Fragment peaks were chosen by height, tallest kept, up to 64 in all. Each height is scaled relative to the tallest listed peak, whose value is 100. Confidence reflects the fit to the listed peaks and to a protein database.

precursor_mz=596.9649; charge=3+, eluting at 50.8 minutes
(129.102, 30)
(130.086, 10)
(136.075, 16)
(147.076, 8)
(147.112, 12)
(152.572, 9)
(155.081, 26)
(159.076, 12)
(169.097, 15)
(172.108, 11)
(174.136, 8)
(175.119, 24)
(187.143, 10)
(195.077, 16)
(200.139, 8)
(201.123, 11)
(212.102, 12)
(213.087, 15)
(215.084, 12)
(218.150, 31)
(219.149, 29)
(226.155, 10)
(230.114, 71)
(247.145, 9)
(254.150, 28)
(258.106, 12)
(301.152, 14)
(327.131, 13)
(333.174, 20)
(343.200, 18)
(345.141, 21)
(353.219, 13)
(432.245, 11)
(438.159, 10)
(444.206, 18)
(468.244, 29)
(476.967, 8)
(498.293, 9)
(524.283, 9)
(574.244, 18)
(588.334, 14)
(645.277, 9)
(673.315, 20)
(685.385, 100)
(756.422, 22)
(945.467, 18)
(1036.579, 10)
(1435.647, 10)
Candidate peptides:
1) TQSAADVMTQAPGVVDAK [very strong, 99%]
Explained intensity: 68%
Observed mass: 1787.873 Da
Order not fixed by the main ion series: T1-Q2, S3-D6, M8-Q10, G13-V14
Annotation: 129.102 (y1-H2O), 130.086 (y1-NH3), 147.112 (y1), 155.081 (PG internal), 159.076 (SA internal), 169.097 (AP internal), 200.139 (y2-H2O), 201.123 (y2-NH3), 212.102 (b2-H2O), 213.087 (b2-NH3), 218.150 (y2), 230.114 (b2), 254.150 (PGV internal), 258.106 (AAD internal), 301.152 (TQA internal), 333.174 (y3), 343.200 (y7^2+), 345.141 (SAAD internal), 353.219 (PGVV internal), 432.245 (y4), 468.244 (PGVVD internal), 574.244 (b6), 588.334 (y6), 673.315 (b7), 685.385 (y7), 756.422 (y8)

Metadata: Cleavage enzyme: trypsin. Instrument used: Q Exactive. Fragmentation used: HCD.